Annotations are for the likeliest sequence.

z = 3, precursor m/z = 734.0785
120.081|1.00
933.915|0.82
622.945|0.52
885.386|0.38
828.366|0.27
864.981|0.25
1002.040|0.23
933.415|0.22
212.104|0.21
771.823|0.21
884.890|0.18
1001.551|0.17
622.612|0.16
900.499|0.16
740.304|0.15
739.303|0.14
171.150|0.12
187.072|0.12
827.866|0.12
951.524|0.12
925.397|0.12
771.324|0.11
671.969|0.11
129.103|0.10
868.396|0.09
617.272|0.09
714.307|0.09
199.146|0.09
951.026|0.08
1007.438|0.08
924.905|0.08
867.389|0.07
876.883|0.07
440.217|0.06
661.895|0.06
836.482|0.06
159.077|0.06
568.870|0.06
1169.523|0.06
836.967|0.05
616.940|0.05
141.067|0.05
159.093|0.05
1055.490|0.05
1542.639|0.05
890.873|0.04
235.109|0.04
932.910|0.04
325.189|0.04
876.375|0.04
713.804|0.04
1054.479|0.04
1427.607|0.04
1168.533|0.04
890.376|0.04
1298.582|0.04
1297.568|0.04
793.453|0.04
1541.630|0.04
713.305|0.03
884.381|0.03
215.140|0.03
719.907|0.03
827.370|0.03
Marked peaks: [(120.081, "imm. F"), (171.150, "a2"), (199.146, "b2"), (568.870, "y11++"), (661.895, "y13++"), (864.981, "y17++"), (900.499, "y18++"), (951.026, "y19++"), (951.524, "y19++ isotope"), (1001.551, "y20++")]
Potential peptides:
1. VVTTAGSFDADLVVVAAGVRPR (confidence 90%)
Mods: none
Precursor error: +5.7 ppm
Intensity explained: 26%
Bond coverage: 6 of 21
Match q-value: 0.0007
Precursor neutral mass: 2199.214 Da

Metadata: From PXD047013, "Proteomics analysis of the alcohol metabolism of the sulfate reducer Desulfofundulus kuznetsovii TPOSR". Sample source (organism): Desulfofundulus sp. TPOSR. Experimental condition: strain: TPOSR (DSM 110707); genome: GCF_011393055.1; material: cells; treatment: lactate (20 mM) as electron donor; time: mid-exponential phase. The digestion used trypsin. The fragmentation method was HCD, and the measurements were made on Orbitrap Exploris 480.